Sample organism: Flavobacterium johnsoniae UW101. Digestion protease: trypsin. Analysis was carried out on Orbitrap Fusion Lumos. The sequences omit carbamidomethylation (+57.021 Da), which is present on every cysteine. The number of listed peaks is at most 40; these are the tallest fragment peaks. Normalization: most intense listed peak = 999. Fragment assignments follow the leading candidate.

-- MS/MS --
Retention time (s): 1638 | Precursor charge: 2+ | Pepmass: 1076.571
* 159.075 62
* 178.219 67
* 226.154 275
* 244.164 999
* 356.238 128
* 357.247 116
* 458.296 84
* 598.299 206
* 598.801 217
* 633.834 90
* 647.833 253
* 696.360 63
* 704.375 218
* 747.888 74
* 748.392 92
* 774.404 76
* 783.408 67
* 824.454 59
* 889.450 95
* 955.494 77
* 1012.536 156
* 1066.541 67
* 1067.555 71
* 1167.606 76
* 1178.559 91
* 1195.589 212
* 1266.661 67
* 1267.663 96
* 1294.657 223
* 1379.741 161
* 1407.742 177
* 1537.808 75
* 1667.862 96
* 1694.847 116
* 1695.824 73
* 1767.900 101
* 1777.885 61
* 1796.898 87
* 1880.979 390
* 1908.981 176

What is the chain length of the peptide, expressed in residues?
It has 19 residues.

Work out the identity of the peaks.
244.164 (y2) | 357.247 (y3) | 458.296 (y4) | 1796.898 (y16) | 356.238 (b3) | 824.454 (b7) | 1066.541 (b9) | 1195.589 (b10) | 598.299 (b10^2+) | 1294.657 (b11) | 647.833 (b11^2+) | 1407.742 (b12) | 704.375 (b12^2+) | 747.888 (b13^2+) | 783.408 (b14^2+) | 1694.847 (b15) | 1908.981 (b17) | 226.154 (y2-H2O) | 748.392 (y14-H2O^2+) | 1178.559 (b10-NH3) | 774.404 (b14-H2O^2+) | 1777.885 (b16-H2O) | 889.450 (b16-H2O^2+) | 1266.661 (a11) | 1379.741 (a12) | 1880.979 (a17) | 159.075 (int(SA)) | 598.801 (b10^2+ isotope) | 1267.663 (a11 isotope)

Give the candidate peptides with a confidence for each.
AKRPWQGQNEVISAETLPK (very strong)

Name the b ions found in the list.
b3, b7, b9, b10, b11, b12, b13, b14, b15 and b17.

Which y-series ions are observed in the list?
y2, y3, y4 and y16.

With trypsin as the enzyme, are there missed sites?
1 in total, after K2.

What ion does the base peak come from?
The ion y2 accounts for m/z 244.164: the last 2 residues (PK), charge 1+.